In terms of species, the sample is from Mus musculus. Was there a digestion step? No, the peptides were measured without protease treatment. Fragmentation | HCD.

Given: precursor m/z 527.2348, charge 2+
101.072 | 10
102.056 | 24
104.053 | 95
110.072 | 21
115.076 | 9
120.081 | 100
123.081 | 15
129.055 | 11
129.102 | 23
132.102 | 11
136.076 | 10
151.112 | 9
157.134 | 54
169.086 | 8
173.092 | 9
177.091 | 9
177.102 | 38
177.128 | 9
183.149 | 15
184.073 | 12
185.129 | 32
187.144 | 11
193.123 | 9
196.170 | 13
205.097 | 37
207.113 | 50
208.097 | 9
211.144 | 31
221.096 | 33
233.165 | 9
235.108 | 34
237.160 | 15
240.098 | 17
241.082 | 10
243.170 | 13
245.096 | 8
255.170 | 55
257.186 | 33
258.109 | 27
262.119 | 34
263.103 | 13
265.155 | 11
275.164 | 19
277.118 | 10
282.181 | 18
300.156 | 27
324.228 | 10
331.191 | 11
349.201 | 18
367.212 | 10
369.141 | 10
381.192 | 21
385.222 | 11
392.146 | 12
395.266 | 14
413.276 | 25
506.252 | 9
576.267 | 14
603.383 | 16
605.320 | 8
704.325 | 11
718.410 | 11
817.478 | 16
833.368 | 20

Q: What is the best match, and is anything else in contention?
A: ALDFEQEMA
ID confidence: 95%
Close rivals: none

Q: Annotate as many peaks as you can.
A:
101.072 imm. Q
102.056 imm. E
104.053 imm. M
120.081 imm. F
157.134 a_2
185.129 b_2
221.096 y_2
300.156 b_3
392.146 DFE internal
576.267 b_5
704.325 b_6
833.368 b_7

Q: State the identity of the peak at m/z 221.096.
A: The signal at m/z 221.096 is annotated y_2: the last 2 residues (MA), charge 1+.

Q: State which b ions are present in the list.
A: b2, b3, b5, b6 and b7.

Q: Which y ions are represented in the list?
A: y2.